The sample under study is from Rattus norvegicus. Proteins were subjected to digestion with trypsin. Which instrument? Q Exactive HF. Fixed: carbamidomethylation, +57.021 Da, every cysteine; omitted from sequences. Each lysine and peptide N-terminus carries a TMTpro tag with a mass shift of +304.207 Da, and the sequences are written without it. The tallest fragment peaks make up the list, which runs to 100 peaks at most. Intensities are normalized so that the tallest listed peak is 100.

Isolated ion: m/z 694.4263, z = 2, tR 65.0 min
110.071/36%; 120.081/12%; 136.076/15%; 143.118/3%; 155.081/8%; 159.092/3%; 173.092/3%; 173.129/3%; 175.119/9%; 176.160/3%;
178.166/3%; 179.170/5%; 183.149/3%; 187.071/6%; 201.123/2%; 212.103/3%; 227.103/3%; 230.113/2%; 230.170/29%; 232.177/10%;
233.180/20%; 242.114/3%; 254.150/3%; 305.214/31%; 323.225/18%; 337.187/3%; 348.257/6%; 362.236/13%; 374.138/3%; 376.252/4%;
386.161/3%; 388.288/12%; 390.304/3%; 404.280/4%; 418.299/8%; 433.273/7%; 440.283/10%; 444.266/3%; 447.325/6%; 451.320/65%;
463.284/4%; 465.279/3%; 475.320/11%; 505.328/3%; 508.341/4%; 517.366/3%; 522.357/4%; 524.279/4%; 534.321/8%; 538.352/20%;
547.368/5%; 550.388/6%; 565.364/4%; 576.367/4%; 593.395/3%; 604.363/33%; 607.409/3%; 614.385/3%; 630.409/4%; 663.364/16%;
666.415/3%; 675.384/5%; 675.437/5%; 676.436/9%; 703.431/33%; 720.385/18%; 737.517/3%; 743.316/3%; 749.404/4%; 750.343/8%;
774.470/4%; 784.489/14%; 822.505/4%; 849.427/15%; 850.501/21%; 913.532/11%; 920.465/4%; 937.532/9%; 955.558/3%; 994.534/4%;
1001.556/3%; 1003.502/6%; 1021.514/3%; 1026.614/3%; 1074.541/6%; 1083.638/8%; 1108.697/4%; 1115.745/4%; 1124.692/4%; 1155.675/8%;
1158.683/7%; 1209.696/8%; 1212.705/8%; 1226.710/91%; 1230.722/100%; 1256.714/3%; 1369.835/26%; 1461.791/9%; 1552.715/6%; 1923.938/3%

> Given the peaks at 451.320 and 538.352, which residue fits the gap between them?
Gap: 87.032 | Match: serine (S) | Residue mass: 87.032

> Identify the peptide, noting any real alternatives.
GIEVFSK, secure, 99%

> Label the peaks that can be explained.
120.081	imm F
305.214	intact tag
362.236	b(1)
447.325	a(2)
451.320	y(1)
475.320	b(2)
538.352	y(2)
576.367	a(3)
604.363	b(3)
675.437	a(4)
703.431	b(4)
784.489	y(4)
822.505	a(5)
850.501	b(5)
913.532	y(5)
937.532	b(6)
1026.614	y(6)

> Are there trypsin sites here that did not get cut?
No missed cleavages.

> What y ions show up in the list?
y1, y2, y4, y5 and y6.

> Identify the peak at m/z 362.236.
The signal at m/z 362.236 corresponds to b(1), namely the first residue (G), charge 1+.

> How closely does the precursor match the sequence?
Compared with the calculated m/z (694.4257), the error amounts to +0.9 ppm.